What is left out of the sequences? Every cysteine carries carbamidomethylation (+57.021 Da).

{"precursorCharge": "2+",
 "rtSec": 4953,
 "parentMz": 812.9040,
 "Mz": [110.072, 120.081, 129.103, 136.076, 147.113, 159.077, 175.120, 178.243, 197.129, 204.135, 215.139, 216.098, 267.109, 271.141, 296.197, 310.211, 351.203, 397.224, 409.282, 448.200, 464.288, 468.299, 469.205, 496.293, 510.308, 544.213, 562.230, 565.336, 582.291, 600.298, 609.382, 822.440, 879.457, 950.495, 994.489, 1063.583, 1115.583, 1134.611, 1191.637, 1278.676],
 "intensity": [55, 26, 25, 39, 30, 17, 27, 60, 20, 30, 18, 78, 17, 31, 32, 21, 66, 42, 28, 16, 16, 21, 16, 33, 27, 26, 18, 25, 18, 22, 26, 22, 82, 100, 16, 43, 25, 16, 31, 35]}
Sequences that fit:
  SAGMSGAIAGGAETIFGK, 99%
Modified residues: none | Chemical formula: C69H113N19O24S | Monoisotopic mass: 1623.7927 Da | Precursor error: +0.5 ppm | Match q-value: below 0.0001 | Observed mass: 1623.793 Da | Order taken from the database: S1-A2, G11-E13
Assigned peaks:
147.113 y_1
204.135 y_2
351.203 y_3
464.288 y_4
565.336 y_5
822.440 y_8
879.457 y_9
950.495 y_10
1063.583 y_11
1134.611 y_12
1191.637 y_13
1278.676 y_14
159.077 b_2
216.098 b_3
562.230 b_7
129.103 y_1-18
544.213 b_7-18
197.129 internal TI-18
215.139 internal TI
120.081 immonium F

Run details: The sample originates from Moorella thermoacetica ATCC 39073. Cleavage enzyme: trypsin. Measured on Orbitrap Fusion Lumos (HCD).